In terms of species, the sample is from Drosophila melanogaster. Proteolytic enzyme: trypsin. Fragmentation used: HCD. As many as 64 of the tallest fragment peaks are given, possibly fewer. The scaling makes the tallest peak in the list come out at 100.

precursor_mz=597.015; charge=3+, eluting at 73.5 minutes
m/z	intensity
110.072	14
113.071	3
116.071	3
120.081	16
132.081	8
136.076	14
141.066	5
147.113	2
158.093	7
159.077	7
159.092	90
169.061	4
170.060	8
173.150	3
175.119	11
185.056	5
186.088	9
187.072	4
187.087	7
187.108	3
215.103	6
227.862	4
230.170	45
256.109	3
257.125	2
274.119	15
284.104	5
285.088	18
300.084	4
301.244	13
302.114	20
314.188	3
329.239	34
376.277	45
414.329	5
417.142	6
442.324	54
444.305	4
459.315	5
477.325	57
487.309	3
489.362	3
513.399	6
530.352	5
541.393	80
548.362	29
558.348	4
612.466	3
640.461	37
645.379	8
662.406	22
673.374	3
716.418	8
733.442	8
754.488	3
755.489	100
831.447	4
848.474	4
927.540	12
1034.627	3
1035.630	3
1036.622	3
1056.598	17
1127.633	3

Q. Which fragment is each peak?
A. 376.277 (y1); 477.325 (y2); 548.362 (y3); 662.406 (y4); 733.442 (y5); 848.474 (y6); 329.239 (b1); 442.324 (b2); 541.393 (b3); 640.461 (b4); 755.489 (b5); 1056.598 (b7); 1127.633 (b8); 459.315 (y2-H2O); 530.352 (y3-H2O); 645.379 (y4-NH3); 716.418 (y5-NH3); 831.447 (y6-NH3); 301.244 (a1); 414.329 (a2); 513.399 (a3); 612.466 (a4); 158.093 (internal AN-CO); 159.077 (internal DA-CO); 186.088 (internal AN); 187.072 (internal DA); 187.108 (internal VD-CO); 215.103 (internal VD); 257.125 (internal ANA); 274.119 (internal DW-CO); 302.114 (internal DW); 417.142 (internal DWD); 159.092 (immonium W); 230.170 (tag ion)

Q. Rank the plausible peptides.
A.
1. [TMT6plex]-VIVVDWDANATK[TMT6plex] (0.99)

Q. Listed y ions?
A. y1, y2, y3, y4, y5 and y6.

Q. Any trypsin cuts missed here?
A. None.

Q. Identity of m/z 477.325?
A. m/z 477.325 is assigned as y2, that is, the last 2 residues (TK), charge 1+.

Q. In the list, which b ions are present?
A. b1, b2, b3, b4, b5, b7 and b8.